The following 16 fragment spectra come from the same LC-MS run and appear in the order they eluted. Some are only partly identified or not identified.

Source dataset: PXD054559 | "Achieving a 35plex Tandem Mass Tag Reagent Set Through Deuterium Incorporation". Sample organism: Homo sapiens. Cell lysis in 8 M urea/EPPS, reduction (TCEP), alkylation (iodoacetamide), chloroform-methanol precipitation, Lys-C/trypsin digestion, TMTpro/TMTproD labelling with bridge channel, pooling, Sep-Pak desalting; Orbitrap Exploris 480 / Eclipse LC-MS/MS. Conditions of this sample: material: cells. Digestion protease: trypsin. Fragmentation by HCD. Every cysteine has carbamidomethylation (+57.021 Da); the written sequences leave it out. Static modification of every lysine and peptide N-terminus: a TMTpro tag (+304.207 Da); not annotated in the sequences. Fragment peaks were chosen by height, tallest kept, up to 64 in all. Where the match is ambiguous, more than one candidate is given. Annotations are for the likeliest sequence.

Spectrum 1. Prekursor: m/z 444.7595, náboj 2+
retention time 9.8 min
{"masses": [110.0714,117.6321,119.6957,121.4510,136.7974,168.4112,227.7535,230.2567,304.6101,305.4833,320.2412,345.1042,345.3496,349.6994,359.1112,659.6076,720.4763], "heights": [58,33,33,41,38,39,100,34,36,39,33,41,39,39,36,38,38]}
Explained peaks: nothing assigned
Peptide: unidentified

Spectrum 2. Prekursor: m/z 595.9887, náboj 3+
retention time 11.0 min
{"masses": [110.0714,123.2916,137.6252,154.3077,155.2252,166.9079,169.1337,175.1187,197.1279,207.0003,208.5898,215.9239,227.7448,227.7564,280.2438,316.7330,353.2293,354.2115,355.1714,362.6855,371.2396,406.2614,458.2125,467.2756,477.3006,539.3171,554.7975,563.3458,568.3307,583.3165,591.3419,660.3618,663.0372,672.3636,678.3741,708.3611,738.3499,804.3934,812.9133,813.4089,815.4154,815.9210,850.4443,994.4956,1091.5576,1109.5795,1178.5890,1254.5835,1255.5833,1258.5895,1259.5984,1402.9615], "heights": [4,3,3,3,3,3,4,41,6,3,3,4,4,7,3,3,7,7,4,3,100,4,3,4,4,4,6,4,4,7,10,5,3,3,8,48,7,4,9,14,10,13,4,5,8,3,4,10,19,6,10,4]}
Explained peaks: 175.1187 -> y1 +R | 371.2396 -> y3 +PV | 583.3165 -> y5 +PD | 554.7975 -> y11^2 | 406.2614 -> b1 +T | 477.3006 -> b2 +A | 591.3419 -> b3 +N | 678.3741 -> b4 +S | 708.3611 -> b12^2 | 353.2293 -> y3-18 | 354.2115 -> y3-17 | 850.4443 -> y8-17 | 994.4956 -> y10-17 | 1091.5576 -> y11-17 | 1178.5890 -> y12-17 | 660.3618 -> b4-18 | 815.4154 -> b6-17 | 563.3458 -> a3 | 169.1337 -> int. PV-28 | 197.1279 -> int. PV
Peptide: TANSPGSGARPDPVR
Certainty: 95%
Close rivals: nothing close

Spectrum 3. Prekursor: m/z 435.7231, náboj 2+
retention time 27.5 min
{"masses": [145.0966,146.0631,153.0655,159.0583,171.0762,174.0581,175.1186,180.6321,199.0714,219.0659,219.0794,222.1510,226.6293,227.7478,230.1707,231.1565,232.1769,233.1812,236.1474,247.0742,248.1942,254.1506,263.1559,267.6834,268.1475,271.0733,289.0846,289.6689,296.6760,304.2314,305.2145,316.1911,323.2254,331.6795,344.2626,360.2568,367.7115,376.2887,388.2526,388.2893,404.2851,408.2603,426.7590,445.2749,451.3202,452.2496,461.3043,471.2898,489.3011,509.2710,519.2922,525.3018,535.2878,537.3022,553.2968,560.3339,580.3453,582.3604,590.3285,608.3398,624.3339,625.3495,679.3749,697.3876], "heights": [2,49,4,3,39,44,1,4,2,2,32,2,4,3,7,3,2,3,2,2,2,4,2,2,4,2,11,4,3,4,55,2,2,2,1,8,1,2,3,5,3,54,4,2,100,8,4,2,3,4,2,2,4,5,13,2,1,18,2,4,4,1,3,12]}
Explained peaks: nothing assigned
Peptide: none found

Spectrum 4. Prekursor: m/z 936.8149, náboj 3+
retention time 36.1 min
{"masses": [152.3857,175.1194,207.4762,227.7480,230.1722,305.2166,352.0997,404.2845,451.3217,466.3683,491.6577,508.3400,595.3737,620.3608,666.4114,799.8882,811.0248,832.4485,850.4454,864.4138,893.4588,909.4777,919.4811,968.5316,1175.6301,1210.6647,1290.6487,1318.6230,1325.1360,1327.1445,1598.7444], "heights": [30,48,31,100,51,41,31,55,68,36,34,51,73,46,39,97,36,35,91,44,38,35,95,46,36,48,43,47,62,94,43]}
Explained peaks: 451.3217 -> y1 +K | 508.3400 -> y2 +G | 595.3737 -> y3 +S | 666.4114 -> y4 +A | 968.5316 -> y7 +TNS | 1210.6647 -> y9 +EI | 799.8882 -> b11^2 | 864.4138 -> b12^2 +E | 850.4454 -> y6-17 | 305.2166 -> cleaved tag
Peptide: HAEQERDELADEITNSASGK
Certainty: 90%
Close rivals: nothing close

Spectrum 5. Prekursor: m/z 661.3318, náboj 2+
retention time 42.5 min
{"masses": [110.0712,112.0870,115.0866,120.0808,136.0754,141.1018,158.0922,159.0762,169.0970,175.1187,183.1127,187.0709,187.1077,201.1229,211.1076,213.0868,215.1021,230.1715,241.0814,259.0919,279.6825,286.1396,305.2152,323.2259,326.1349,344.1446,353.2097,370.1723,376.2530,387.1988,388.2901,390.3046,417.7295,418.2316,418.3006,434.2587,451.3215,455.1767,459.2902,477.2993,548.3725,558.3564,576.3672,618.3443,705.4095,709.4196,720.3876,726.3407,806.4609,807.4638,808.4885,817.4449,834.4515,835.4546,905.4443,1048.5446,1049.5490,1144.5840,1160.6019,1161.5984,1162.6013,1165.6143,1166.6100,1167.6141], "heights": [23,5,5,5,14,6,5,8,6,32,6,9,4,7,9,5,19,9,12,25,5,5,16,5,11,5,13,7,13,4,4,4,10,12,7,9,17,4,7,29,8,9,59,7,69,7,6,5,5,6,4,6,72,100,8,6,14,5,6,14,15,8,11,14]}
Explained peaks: nothing assigned
Peptide: unknown

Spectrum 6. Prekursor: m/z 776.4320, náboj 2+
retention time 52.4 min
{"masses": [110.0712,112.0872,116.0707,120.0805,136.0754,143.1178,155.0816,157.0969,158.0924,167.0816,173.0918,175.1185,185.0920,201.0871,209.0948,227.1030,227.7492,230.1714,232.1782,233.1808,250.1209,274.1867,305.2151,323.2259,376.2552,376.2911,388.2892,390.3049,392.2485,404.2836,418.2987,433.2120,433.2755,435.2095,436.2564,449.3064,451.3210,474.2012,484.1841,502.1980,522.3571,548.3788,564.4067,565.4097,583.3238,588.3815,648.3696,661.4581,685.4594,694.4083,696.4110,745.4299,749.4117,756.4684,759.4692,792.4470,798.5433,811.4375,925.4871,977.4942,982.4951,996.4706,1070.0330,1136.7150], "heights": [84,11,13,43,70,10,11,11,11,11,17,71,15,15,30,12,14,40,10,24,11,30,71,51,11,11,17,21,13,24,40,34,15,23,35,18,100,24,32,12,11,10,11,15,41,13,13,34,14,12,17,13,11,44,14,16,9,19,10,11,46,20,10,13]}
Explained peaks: nothing assigned
Peptide: none found

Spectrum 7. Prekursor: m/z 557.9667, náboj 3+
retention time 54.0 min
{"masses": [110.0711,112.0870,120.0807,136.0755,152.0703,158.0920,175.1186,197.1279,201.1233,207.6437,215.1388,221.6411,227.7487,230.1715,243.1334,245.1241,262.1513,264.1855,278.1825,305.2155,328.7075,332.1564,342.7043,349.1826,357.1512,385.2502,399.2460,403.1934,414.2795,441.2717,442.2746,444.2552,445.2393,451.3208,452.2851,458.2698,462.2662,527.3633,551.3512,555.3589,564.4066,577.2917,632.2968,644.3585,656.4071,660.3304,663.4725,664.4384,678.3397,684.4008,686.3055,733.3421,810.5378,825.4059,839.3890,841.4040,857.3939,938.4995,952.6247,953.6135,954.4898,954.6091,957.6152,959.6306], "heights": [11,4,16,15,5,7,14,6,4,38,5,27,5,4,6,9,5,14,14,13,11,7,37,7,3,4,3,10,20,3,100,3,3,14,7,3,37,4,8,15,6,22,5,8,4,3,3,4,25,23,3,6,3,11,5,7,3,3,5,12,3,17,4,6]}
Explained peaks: nothing assigned
Peptide: not identified

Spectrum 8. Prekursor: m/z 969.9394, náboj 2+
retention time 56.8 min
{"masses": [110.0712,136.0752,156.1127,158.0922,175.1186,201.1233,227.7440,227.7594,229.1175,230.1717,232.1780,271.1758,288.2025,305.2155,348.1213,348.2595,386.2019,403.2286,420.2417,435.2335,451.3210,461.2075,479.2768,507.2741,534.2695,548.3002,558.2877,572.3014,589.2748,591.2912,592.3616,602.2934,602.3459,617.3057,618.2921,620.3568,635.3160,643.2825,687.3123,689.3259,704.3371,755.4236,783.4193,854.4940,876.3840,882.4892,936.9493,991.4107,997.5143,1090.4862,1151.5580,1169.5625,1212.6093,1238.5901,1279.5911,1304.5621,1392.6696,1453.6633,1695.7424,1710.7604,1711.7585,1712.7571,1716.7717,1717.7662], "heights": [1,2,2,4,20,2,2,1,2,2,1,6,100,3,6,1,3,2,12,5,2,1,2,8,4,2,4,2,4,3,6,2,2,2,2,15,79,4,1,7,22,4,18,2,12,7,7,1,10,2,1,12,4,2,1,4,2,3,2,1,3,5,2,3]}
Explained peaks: nothing assigned
Peptide: no confident match

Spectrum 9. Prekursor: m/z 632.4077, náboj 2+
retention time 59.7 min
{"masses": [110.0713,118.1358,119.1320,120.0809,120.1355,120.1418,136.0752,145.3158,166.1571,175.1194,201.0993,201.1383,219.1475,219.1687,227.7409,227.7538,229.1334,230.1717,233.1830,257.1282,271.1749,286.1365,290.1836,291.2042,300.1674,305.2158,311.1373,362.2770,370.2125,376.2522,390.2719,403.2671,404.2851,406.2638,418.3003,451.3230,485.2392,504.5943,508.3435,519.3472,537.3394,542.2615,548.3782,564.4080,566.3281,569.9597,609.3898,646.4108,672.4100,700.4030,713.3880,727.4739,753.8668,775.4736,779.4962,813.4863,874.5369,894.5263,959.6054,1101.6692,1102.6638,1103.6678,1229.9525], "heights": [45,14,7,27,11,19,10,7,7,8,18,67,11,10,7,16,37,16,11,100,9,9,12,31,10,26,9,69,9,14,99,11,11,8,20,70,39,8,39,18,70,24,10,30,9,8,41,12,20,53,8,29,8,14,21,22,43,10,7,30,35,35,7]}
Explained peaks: nothing assigned
Peptide: unknown

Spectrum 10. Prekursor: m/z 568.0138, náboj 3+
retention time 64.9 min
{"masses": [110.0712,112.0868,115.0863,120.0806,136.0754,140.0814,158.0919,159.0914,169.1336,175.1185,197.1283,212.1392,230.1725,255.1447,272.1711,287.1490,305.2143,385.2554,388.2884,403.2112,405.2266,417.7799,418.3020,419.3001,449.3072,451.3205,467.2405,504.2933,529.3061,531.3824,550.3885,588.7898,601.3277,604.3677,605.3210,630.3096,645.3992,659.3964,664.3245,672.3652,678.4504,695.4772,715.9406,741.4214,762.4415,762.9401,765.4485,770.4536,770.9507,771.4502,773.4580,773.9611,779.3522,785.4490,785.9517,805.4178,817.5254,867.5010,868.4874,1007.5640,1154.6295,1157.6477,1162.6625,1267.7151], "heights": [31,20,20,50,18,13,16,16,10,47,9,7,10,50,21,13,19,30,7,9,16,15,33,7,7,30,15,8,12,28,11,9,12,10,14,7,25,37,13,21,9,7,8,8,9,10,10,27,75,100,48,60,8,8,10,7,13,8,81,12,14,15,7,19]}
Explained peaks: nothing assigned
Peptide: not identified

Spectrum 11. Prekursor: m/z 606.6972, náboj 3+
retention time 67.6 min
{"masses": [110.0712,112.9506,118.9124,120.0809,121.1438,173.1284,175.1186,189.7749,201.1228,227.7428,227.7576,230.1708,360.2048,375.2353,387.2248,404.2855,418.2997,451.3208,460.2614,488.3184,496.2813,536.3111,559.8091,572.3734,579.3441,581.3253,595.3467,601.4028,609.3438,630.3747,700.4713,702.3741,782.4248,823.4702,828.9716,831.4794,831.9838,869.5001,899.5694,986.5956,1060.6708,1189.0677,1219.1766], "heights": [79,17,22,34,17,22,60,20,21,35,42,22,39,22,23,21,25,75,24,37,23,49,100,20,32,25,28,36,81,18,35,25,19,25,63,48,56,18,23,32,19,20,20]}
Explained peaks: 175.1186 -> y1 +R | 375.2353 -> y3 +SL | 488.3184 -> y4 +L | 601.4028 -> y5 +L | 700.4713 -> y6 +V | 899.5694 -> y8 +AQ | 986.5956 -> y9 +S | 360.2048 -> b3^2 +REE | 460.2614 -> b5^2 +IS | 559.8091 -> b7^2 +AQ | 609.3438 -> b8^2 +V | 702.3741 -> b3-17
Peptide: REEISAQVLLSLR
Certainty: 99%
Close rivals: nothing close

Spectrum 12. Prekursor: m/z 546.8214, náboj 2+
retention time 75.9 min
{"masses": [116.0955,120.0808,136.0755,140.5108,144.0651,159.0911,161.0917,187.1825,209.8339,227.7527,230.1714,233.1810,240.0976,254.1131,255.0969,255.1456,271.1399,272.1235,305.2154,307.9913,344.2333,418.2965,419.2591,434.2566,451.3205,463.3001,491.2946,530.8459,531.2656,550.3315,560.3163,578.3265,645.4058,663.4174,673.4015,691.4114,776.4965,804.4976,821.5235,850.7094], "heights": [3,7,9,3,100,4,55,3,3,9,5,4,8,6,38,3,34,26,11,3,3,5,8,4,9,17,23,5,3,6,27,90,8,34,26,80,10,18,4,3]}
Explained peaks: nothing assigned
Peptide: none found

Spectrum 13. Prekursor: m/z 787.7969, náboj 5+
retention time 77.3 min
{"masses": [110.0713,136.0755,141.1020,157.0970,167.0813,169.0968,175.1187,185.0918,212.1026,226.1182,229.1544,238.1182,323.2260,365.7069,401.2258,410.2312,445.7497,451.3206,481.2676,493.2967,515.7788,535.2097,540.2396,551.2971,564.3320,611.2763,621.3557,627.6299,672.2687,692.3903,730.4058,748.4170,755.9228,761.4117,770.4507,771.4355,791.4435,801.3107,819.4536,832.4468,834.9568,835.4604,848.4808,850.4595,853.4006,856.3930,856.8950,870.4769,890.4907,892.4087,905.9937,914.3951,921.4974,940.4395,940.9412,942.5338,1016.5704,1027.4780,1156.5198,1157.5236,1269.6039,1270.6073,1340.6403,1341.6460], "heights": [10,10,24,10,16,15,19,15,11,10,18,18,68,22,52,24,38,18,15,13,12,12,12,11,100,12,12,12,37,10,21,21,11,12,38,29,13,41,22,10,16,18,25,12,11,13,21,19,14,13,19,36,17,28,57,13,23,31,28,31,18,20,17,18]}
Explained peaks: nothing assigned
Peptide: no reliable match

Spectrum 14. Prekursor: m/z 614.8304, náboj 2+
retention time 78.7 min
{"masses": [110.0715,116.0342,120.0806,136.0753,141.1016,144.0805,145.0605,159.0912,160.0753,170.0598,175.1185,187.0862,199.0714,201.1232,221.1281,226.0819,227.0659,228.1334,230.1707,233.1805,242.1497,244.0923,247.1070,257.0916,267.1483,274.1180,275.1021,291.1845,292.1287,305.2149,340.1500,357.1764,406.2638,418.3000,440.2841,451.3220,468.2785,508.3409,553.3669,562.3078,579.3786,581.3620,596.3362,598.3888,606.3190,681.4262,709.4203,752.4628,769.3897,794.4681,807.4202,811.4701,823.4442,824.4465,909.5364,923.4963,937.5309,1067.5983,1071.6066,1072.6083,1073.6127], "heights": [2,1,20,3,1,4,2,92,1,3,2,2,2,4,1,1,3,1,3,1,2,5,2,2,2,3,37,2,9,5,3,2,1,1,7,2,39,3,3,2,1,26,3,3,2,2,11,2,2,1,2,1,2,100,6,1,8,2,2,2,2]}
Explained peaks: 292.1287 -> y2 +WS | 468.2785 -> b1 +Y | 581.3620 -> b2 +L | 709.4203 -> b3 +Q | 824.4465 -> b4 +D | 937.5309 -> b5 +I | 274.1180 -> y2-18 | 807.4202 -> b4-17 | 440.2841 -> a1 | 553.3669 -> a2 | 681.4262 -> a3 | 909.5364 -> a5 | 606.3190 -> precursor-17^2 | 242.1497 -> int. LQ | 244.0923 -> int. QD | 357.1764 -> int. LQD | 136.0753 -> immonium Y | 159.0912 -> immonium W | 305.2149 -> cleaved tag
Peptide: YLQDIWS
Certainty: 35%
Close rivals: nothing close

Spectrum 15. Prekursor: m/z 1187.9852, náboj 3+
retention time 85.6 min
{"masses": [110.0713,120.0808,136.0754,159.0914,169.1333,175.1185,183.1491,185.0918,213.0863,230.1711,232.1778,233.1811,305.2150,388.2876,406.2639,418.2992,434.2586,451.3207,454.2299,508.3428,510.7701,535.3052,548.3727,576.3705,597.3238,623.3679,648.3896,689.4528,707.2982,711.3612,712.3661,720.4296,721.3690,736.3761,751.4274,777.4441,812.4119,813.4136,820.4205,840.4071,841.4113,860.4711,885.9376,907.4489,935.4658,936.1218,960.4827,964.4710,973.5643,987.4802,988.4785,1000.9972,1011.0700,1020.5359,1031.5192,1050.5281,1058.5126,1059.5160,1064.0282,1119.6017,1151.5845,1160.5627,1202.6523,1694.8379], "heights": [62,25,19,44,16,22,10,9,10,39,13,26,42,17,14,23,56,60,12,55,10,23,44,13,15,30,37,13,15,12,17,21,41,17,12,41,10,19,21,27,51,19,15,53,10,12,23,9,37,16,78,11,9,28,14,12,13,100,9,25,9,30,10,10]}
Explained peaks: 451.3207 -> y1 +K | 548.3727 -> y2 +P | 434.2586 -> b1 +E | 535.3052 -> b2 +T | 648.3896 -> b3 +L | 860.4711 -> b5 +PD | 1151.5845 -> b8 +SGF | 406.2639 -> a1 | 120.0808 -> immonium F | 305.2150 -> cleaved tag
Peptide: ETLPDSGFSANIEDINEADLVRPLLPK
Certainty: 90%
Close rivals: nothing close

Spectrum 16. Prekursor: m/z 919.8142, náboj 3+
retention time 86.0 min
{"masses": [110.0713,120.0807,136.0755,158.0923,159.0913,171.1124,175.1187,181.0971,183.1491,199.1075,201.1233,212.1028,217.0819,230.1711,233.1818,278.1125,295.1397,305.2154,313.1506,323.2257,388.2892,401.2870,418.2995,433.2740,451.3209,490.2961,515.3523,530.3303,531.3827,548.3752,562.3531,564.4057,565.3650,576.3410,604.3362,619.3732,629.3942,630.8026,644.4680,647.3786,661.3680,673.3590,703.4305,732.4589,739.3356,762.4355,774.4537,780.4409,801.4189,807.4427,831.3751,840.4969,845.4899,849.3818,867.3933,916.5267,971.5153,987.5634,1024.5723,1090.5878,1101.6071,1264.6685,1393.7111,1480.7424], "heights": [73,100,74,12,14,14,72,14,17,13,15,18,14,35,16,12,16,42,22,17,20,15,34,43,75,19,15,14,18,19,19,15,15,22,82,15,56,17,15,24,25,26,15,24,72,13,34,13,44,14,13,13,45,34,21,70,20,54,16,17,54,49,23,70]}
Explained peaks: 175.1187 -> y1 +R | 401.2870 -> y3 +LL | 530.3303 -> y4 +E | 971.5153 -> y8 | 619.3732 -> b3 +TNV | 732.4589 -> b4 +L | 1024.5723 -> b6 +YE | 158.0923 -> y1-17 | 136.0755 -> immonium Y | 305.2154 -> cleaved tag
Peptide: TNVLYELAQYASEPSEQELLR
Certainty: 80%
Close rivals: nothing close